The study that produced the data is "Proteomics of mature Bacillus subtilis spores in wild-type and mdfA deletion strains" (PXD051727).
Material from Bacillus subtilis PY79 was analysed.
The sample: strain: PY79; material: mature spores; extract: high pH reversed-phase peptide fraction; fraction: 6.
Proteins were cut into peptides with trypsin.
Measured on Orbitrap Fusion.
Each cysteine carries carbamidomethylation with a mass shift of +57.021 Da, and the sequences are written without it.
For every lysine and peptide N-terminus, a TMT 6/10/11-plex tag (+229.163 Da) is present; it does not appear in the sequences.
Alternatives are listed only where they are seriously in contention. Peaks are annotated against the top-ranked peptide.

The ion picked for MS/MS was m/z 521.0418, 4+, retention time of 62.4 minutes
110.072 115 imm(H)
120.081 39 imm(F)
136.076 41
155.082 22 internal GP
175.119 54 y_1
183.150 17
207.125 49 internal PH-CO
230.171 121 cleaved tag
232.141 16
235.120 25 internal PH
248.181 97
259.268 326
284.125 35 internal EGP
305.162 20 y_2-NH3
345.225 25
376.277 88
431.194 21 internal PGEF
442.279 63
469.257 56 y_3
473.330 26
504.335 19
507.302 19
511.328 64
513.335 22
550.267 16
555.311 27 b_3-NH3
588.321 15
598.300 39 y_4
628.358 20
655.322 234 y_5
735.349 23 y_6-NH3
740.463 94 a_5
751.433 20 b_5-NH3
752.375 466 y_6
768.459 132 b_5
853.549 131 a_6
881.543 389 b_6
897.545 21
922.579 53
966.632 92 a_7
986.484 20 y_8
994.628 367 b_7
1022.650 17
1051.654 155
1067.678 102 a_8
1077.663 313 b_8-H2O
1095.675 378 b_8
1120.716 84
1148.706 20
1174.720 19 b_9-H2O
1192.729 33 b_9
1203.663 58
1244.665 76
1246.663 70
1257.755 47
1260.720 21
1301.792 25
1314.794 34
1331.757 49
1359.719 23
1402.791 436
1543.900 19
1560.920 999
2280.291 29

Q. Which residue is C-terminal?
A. Arginine (R).

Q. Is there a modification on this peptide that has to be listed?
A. Nope.

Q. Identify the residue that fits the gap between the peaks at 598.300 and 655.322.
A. The peaks are 57.022 apart, matching glycine (G) with residue mass 57.021.

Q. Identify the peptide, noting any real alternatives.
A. REGPVILTPHPGEFFR - 99%

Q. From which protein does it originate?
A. ADP-dependent (S)-NAD(P)H-hydrate dehydratase (nnrD, P94368), residues 140 to 155.

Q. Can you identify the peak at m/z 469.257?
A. m/z 469.257: y_3, the last 3 residues (FFR), charge 1+.

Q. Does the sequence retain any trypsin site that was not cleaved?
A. The missed-cleavage count is 1, with no cut after R1.

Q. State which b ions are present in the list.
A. b5, b6, b7, b8 and b9.